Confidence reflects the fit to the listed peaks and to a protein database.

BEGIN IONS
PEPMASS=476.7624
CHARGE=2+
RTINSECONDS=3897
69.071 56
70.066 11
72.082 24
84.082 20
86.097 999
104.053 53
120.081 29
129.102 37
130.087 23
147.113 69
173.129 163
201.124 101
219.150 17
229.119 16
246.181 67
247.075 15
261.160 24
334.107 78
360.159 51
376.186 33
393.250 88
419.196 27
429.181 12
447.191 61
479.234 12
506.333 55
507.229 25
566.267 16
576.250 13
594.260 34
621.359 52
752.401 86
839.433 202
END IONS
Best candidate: ISMDIFVK (confidence 0.99)
Modified residues: none; Molecular formula: C44H73N9O12S; Monoisotopic mass: 951.5099 Da; Precursor mass error: +0.3 ppm; Explained intensity: 94%; Cleavages seen: 7 of 7; Protein match: Lysine-specific demethylase 4C (Kdm4c, Q8VCD7); Protein positions: 317-324; Organism: Mus musculus; Residues whose order the peaks leave open: none
Explained peaks:
immonium L/I: 86.097
y7: 839.433
a2: 173.129
b2: 201.124
y3: 393.250
y6: 752.401
int(SMD): 334.107
y1: 147.113
y2: 246.181
b4: 447.191
y4: 506.333
immonium M: 104.053
y5: 621.359
int(MDI): 360.159
y1-H2O: 129.102
int(DIF): 376.186
immonium F: 120.081
a4: 419.196
int(MDIF): 507.229
immonium V: 72.082
int(IF): 261.160
y1-NH3: 130.087
immonium K-NH3: 84.082
int(DI): 229.119
int(MD): 247.075
b4-H2O: 429.181

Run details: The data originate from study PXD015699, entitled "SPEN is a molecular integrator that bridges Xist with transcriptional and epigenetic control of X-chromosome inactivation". Sample source (organism): Mus musculus. The study asks how the Xist-binding protein SPEN mediates gene silencing during X-chromosome loss of activity in mouse embryos and embryonic stem cells. Proteomics after GFP-trap pull-down from nuclear extracts was used to identify protein partners of SPEN's SPOC domain. Protein cleavage by trypsin. MS2 spectra: HCD, acquired on Q Exactive HF-X.